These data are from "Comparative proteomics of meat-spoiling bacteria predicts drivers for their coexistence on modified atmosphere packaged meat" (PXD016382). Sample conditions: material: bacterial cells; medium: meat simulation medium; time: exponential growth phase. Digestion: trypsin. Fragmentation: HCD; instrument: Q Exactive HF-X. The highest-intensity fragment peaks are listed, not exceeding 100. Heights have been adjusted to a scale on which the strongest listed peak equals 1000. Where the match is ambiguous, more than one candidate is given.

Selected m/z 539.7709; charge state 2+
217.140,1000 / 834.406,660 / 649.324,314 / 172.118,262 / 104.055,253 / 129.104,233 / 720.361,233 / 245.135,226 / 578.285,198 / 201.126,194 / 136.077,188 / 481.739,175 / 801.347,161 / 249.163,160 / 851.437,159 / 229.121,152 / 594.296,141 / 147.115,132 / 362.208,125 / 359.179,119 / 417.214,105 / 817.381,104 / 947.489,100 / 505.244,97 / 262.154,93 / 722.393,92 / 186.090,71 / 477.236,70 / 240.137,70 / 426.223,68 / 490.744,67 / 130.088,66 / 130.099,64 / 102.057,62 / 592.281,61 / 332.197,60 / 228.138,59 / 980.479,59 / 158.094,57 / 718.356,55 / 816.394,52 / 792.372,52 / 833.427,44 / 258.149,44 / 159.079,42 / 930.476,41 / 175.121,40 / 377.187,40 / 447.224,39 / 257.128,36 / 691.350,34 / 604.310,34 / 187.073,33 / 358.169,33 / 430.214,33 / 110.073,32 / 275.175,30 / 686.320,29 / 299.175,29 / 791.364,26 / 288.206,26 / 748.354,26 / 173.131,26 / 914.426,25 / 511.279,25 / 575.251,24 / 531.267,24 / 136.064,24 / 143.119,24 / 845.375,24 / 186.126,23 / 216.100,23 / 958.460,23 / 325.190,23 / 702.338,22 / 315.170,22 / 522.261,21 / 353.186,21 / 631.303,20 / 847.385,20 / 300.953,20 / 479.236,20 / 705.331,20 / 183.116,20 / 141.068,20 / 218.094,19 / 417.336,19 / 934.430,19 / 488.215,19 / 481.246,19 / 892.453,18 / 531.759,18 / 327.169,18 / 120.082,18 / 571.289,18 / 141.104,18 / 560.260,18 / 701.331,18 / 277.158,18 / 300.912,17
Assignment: MLNAATDSQK
Confidence in the match: high
Not ruled out: none found
Modifications: none
Chemical formula: C43H75N13O17S
Calculated monoisotopic mass: 1077.5125 Da
Matched intensity: 52%
Precursor neutral mass: 1077.527 Da
Ion assignments:
147.115 → y1
275.175 → y2
362.208 → y3
477.236 → y4
578.285 → y5
649.324 → y6
720.361 → y7
834.406 → y8
947.489 → y9
245.135 → b2
359.179 → b3
430.214 → b4
129.104 → y1-H2O
130.088 → y1-NH3
258.149 → y2-NH3
816.394 → y8-H2O
817.381 → y8-NH3
217.140 → a2
158.094 → NA-CO internal
186.090 → NA internal
216.100 → SQ internal
228.138 → LN internal
257.128 → NAA internal
299.175 → LNA internal
104.055 → imm. M